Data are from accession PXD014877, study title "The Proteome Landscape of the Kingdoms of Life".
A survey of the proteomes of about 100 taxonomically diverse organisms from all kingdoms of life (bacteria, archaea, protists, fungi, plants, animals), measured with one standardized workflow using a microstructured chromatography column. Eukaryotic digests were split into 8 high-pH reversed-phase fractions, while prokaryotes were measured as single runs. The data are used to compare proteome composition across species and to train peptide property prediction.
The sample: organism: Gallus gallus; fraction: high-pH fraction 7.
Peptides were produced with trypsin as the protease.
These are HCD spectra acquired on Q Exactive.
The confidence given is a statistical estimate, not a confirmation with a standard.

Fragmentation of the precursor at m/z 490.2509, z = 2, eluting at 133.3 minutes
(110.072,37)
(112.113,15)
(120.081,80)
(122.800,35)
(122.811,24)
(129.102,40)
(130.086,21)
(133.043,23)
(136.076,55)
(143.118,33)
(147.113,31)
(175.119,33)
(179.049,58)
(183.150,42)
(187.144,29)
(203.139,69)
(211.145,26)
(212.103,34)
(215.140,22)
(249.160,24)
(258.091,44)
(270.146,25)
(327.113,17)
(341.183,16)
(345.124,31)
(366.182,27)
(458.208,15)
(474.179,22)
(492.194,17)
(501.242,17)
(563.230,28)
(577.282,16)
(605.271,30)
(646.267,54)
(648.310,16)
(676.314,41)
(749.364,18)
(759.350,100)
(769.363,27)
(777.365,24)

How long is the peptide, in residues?
A total of 9 residues.

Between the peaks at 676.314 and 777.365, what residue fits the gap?
The two peaks differ by 101.051; this matches threonine (T), residue mass 101.048.

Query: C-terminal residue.
It is alanine (A).

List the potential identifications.
LPC[+57.0215]SFATLA [almost certain, 98%]

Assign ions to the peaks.
120.08 (F immonium), 133.04 (C(cam) immonium), 183.15 (a2), 203.14 (y2), 211.15 (b2), 327.11 (internal-PC[+57.0215]S-H2O), 345.12 (internal-PC[+57.0215]S), 458.21 (b4), 492.19 (internal-PC[+57.0215]SF), 563.23 (internal-PC[+57.0215]SFA), 577.28 (a5), 605.27 (b5), 676.31 (b6), 749.36 (a7), 759.35 (b7-H2O), 769.36 (y7), 777.37 (b7)

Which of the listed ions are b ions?
b2, b4, b5, b6 and b7.